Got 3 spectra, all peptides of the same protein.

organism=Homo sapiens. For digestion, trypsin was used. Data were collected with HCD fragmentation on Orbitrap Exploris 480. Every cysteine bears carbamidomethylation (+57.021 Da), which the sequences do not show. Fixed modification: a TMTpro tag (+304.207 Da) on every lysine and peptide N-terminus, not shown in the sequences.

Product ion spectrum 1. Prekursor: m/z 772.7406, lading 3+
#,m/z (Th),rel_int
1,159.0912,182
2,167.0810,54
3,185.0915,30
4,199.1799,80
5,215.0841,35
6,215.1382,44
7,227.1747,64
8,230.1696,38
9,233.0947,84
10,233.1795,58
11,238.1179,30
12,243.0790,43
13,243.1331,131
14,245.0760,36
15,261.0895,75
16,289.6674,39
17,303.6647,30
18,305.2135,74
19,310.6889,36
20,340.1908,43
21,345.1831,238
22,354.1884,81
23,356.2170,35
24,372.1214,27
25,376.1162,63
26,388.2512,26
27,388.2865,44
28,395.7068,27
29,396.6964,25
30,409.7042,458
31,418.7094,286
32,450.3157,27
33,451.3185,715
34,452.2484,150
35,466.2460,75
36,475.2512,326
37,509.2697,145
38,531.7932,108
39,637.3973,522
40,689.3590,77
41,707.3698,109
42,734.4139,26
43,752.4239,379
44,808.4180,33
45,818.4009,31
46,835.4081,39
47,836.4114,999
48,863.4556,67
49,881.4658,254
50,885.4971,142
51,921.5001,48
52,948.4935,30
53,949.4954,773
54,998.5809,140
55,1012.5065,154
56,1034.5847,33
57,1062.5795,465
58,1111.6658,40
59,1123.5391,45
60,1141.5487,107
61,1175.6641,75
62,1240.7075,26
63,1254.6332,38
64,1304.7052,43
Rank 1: M[Oxidation]GPTELLIEMEDWK, firm
Ions assigned:
- b5, 836.4114
- b6, 949.4954
- y1, 451.3185
- y2, 637.3973
- b7, 1062.5795
- y3, 752.4239
- y4, 881.4658
- W immonium, 159.0912
- y5, 1012.5065
- b1, 452.2484
- b2, 509.2697
- b6-CH4SO, 885.4971
- b7-CH4SO, 998.5809
- int. EL, 243.1331
- b4, 707.3698
- y6, 1141.5487
- int. EM-CO, 233.0947
- int. LL-CO, 199.1799
- b4-H2O, 689.3590
- int. EM, 261.0895
- b8, 1175.6641
- intact tag, 305.2135
- y4-H2O, 863.4556
- int. LL, 227.1747
- int. MED, 376.1162
- a6, 921.5001
- y6-H2O, 1123.5391
- int. EL-CO, 215.1382
- int. EM-H2O, 243.0790
- b9, 1304.7052
- b8-CH4SO, 1111.6658
- y7, 1254.6332
- int. ED, 245.0760
- y2-NH3 2+, 310.6889
- int. ELL, 356.2170
- a5, 808.4180
- a7, 1034.5847
- b5-H2O, 818.4009
- b9-CH4SO, 1240.7075
- y3-H2O, 734.4139

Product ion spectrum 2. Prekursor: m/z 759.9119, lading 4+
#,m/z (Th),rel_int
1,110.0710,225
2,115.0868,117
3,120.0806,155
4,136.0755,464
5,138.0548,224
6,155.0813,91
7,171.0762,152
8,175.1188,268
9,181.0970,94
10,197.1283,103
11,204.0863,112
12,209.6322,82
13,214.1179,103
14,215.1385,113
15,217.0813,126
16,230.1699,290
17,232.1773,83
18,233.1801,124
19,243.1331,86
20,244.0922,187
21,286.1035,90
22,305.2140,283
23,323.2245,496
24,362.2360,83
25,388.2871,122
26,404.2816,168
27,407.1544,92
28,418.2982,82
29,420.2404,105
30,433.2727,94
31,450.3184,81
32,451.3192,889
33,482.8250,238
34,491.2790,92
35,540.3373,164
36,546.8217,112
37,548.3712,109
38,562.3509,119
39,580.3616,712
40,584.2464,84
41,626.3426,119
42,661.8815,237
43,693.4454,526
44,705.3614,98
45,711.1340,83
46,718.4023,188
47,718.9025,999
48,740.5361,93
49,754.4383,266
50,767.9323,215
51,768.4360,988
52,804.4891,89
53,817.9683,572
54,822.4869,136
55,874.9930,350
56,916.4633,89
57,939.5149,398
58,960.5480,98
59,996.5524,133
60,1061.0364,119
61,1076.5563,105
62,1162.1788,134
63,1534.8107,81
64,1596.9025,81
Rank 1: QVKDNENVVNEYSSELEK, firm
Ions assigned:
- b7 2+, 718.9025
- b8 2+, 768.4360
- y1, 451.3192
- y2, 580.3616
- b9 2+, 817.9683
- y3, 693.4454
- Y immonium, 136.0755
- b11 2+, 939.5149
- b10 2+, 874.9930
- intact tag, 305.2140
- b3 2+, 482.8250
- b6 2+, 661.8815
- int. NE, 244.0922
- b4 2+, 540.3373
- y4, 822.4869
- y6, 996.5524
- int. SE, 217.0813
- y2-H2O, 562.3509
- int. EL-CO, 215.1385
- int. NV, 214.1179
- b1, 433.2727
- int. NEY, 407.1544
- int. EL, 243.1331

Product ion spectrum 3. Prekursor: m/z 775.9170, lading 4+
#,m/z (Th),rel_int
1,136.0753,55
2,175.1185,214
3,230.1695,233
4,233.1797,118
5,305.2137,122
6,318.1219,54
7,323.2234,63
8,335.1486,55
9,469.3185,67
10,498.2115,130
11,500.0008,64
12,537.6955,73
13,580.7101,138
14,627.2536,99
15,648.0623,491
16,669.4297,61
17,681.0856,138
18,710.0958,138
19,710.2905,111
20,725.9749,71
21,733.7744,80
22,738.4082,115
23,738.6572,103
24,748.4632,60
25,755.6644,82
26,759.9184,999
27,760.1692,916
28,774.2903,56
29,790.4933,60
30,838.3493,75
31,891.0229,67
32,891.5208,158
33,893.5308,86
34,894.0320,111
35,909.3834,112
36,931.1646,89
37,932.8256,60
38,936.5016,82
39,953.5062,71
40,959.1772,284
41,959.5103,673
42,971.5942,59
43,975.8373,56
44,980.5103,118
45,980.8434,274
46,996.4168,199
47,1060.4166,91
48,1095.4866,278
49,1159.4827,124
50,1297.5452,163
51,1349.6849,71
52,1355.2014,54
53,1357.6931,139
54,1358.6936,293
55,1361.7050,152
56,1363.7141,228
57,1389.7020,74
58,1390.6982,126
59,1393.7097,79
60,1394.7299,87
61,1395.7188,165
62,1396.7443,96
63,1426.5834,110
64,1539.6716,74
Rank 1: SKIQKLESDVSAQM[Oxidation]EYCR, firm
Ions assigned:
- p-CH4SO 4+, 759.9184
- p-CH4SO 4+ isotope, 760.1692
- b9 3+, 648.0623
- y9-CH4SO, 1095.4866
- y1, 175.1185
- y8-CH4SO, 996.4168
- y11-CH4SO, 1297.5452
- b7 3+, 580.7101
- b11 3+, 710.0958
- b10 3+, 681.0856
- y3, 498.2115
- y9, 1159.4827
- intact tag, 305.2137
- y7-CH4SO, 909.3834
- y5-CH4SO, 710.2905
- y12-CH4SO, 1426.5834
- y4, 627.2536
- y8, 1060.4166
- b12 3+, 733.7744
- y6-CH4SO, 838.3493
- y13-CH4SO, 1539.6716
- b6 3+, 537.6955
- b3 2+, 469.3185
- b5 3+, 500.0008
- b9 2+, 971.5942
- y5, 774.2903
- Y immonium, 136.0753
- y2, 335.1486
- y2-NH3, 318.1219
- y17 2+, 1355.2014

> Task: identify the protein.
Fibrinogen beta chain (FGB, P02675).

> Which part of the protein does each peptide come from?
QVKDNENVVNEYSSELEK (161-178), SKIQKLESDVSAQMEYCR (207-224), MGPTELLIEMEDWK (335-348).

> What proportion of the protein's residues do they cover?
They cover 50 of 491 residues (10%).